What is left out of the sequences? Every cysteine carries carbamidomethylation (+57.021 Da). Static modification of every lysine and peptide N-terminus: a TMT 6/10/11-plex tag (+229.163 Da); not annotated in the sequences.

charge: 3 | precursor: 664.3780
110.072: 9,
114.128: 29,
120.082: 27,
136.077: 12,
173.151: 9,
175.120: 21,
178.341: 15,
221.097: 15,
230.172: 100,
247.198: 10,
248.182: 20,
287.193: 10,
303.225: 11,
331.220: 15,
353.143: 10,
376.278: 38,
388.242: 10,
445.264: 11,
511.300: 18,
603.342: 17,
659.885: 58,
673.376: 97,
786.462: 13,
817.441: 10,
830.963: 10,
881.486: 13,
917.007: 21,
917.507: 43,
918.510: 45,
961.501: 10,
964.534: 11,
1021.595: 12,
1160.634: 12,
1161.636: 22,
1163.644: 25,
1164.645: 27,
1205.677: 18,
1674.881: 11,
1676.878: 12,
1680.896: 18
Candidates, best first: not identified
Neutral mass: 1990.112 Da

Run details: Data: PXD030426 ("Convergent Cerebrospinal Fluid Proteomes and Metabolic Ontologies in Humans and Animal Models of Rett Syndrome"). Species in the dataset: Homo sapiens and Rattus norvegicus. Tissue lysed in 8 M urea Tris buffer with protease and phosphatase inhibitors, trypsin digested overnight, TMT labelled and pooled; analysed on Orbitrap Fusion Lumos. The protease used was trypsin. The peptide ions were fragmented by HCD; the mass spectrometer was Orbitrap Fusion Lumos.